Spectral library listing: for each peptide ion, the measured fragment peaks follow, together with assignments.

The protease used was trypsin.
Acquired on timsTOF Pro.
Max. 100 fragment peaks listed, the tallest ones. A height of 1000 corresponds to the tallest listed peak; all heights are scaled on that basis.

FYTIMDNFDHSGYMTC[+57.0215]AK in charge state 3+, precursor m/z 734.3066
215.134=57
221.086=65
272.160=64
283.141=306 [a2]
300.140=65
347.125=48
372.216=48
394.169=57 [b3-H2O]
395.175=60
411.235=47
412.186=199 [b3]
423.199=75
428.172=62
465.165=60
480.221=56
493.182=64
527.726=81 [y9 2+]
529.222=61
558.024=61
563.625=57
564.267=64
567.198=57
568.787=71
569.235=55
574.794=49
582.909=66
585.739=86
586.295=102
601.239=46
604.304=174
610.265=47 [y5]
610.795=50
617.243=54
620.055=47
623.780=49
628.913=60
629.184=54
634.921=59
670.293=55
673.941=66
679.276=66
679.615=95
685.758=49
692.260=72
696.351=49
696.537=85
702.610=51
704.855=47
707.283=62 [y12-NH3 2+]
711.626=57
715.794=210 [y12 2+]
717.927=48
722.323=77
722.623=49
724.405=47
725.010=64
725.283=86
728.634=117 [p-NH3 3+]
729.305=77
732.296=77
748.800=47
773.844=49
774.809=54
806.317=47
807.834=51
824.388=329
830.317=80 [y14-NH3 2+]
830.346=148 [y7]
840.315=75
844.899=49
848.413=55
850.445=47
886.373=66 [y15-H2O 2+]
887.351=69
895.368=86 [y15 2+]
895.946=46
900.359=86 [y8-NH3]
910.700=47
917.383=162 [y8]
937.482=59
938.390=52
950.892=95
953.360=84
965.462=53
974.397=61
1019.407=46 [b17-NH3 2+]
1028.923=80
1038.505=66
1045.504=48
1054.439=177 [y9]
1067.511=122
1169.479=49 [y10]
1316.530=94 [y11]
1529.603=91
1545.611=321 [y13]
1676.643=866 [y14]
1790.726=274
1801.712=105
1890.773=1000 [y16]
2053.827=271 [y17]
Confidence in the match: very high

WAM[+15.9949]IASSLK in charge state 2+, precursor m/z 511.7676
213.096=47
258.122=76 [b2]
260.196=52 [y2]
268.162=52
269.137=57
286.627=66
293.127=43
296.135=60
313.186=55
324.132=117
327.141=77
329.215=45 [y3-H2O]
331.193=67
332.157=141
338.776=51
341.159=68 [b3-CH4SO]
341.178=186
343.163=48
346.145=45
347.224=81 [y3]
352.214=46
363.197=43
369.183=53
380.193=54
383.210=88 [y7 2+]
386.156=56
387.154=49
399.217=68
401.249=57
405.156=143 [b3]
415.123=46
419.194=44 [internal M[+15.9949]IAS]
427.248=48
434.260=316 [y4]
446.275=90
450.265=58
454.206=49
457.263=55
458.237=44
468.228=52
473.218=55
474.160=46
480.259=51
487.289=88 [y5-H2O]
490.247=47
490.281=55
493.276=44
495.251=94
501.209=53
503.255=188 [p-NH3 2+]
505.294=642 [y5]
515.256=255
520.308=49
532.279=46
544.261=68
556.330=47
568.291=51
570.320=79
595.312=52
598.294=85
615.325=54
618.381=559 [y6]
618.398=58
618.467=61
623.364=54
626.312=67
628.361=45
629.367=62
641.274=102
641.383=46
660.296=56
662.293=280
666.342=114
673.388=124
678.379=60
683.389=178
698.341=95
700.318=46
701.417=445 [y7-CH4SO]
703.419=77
717.396=52
727.432=60
728.301=78
747.388=139
762.366=62
762.462=60
764.318=60
765.412=560 [y7]
772.454=1000 [y8-CH4SO]
775.392=59
782.435=47
783.402=53
818.444=53 [y8-H2O]
836.452=484 [y8]
836.484=62
847.441=62
941.508=335
958.533=206
1021.520=228
1023.507=135
Confidence in the match: very high